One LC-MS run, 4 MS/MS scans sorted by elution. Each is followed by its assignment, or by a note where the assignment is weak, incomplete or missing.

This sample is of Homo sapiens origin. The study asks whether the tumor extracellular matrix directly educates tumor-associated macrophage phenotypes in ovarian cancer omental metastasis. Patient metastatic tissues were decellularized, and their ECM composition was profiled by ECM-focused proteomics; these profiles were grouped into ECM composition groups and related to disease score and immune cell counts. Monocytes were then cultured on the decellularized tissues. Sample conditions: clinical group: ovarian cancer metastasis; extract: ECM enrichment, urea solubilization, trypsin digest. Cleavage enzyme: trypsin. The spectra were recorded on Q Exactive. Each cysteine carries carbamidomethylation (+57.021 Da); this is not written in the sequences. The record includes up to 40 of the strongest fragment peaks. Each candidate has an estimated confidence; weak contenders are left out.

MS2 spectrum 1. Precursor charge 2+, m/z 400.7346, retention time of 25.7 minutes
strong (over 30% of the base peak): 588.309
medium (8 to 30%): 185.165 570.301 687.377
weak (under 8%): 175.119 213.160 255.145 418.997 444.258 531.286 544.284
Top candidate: LVGSATPR
Posterior probability: 0.99
Monoisotopic mass: 799.4552 Da
Peak assignments: y6 (588.31), y7 (687.38), a2 (185.17), y6-H2O (570.30), y2-NH3 (255.15), y5 (531.29), y1 (175.12), y4 (444.26), b2 (213.16)

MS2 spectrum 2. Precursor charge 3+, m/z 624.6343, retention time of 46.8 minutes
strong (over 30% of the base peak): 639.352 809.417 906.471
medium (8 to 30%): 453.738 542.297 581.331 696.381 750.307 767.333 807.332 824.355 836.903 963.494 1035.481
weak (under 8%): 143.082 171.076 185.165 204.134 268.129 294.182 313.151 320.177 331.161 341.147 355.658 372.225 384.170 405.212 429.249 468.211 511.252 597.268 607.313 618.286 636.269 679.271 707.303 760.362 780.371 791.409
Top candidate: VGPP[Oxidation]GSNGNP[Oxidation]GPP[Oxidation]GPPGPSGK
Posterior probability: 0.35
Peak assignments: y9 (809.42), y10 (906.47), y7 (639.35), y10++ (453.74), y11 (963.49), y6 (542.30), y9++ (405.21), y9-H2O (791.41), y7++ (320.18), b6 (511.25), int(P[Oxidation]G-CO) (143.08), int(GPP[Oxidation]) (268.13), int(P[Oxidation]G) (171.08), y2 (204.13)

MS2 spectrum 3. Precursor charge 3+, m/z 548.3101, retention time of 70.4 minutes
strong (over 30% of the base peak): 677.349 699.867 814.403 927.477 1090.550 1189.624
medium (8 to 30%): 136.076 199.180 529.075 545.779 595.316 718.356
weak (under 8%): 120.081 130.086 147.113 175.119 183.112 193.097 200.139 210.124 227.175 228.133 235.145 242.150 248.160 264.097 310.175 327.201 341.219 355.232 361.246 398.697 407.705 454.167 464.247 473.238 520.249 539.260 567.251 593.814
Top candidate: LLQVVYLHSNN[Deamidated]ITK
Posterior probability: 0.55
Runners-up: LLQVVYLHSN[Deamidated]NITK (prob. 0.40)
Too few site-determining ions to place the modification firmly.
Peak assignments (first sequence): y7 (814.40), y9 (1090.55), y10 (1189.62), y8 (927.48), y6 (677.35), y12-H2O++ (699.87), y9++ (545.78), a2 (199.18), y10++ (595.32), imm(Y) (136.08), y7++ (407.71), y2 (248.16), int(HSNN[Deamidated]) (454.17), int(QV-CO) (200.14), b2 (227.18), int(LQ) (242.15), int(QV) (228.13), y8++ (464.25), y3 (361.25), y1 (147.11), int(QVV) (327.20), b3 (355.23), y7-H2O++ (398.70), y1-NH3 (130.09), int(LQV) (341.22)

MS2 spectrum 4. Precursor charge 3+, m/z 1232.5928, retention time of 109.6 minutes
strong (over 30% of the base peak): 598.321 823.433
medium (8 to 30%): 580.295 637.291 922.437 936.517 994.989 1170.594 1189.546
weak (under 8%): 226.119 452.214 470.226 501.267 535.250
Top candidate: TGDAGPVGPP[Oxidation]GP[Oxidation]PGP[Oxidation]PGPPGPPSAGFDFSFLPQPPQEK
Posterior probability: 0.10
Runners-up: TGDAGP[Oxidation]VGPPGPP[Oxidation]GP[Oxidation]PGPPGPPSAGFDFSFLPQPPQEK (prob. 0.05); TGDAGP[Oxidation]VGPPGP[Oxidation]PGPP[Oxidation]GPPGPPSAGFDFSFLPQPPQEK (prob. 0.05); TGDAGP[Oxidation]VGPPGP[Oxidation]PGPPGPP[Oxidation]GPPSAGFDFSFLPQPPQEK (prob. 0.05)
Too few site-determining ions to place the modification firmly.
Peak assignments (first sequence): y5 (598.32), y7 (823.43), y18++ (994.99), b14 (1189.55), b8-H2O (637.29), b11 (922.44), y8 (936.52), y4 (501.27), int(PPQE) (452.21), int(PP[Oxidation]GP[Oxidation]PG) (535.25), int(PQ) (226.12)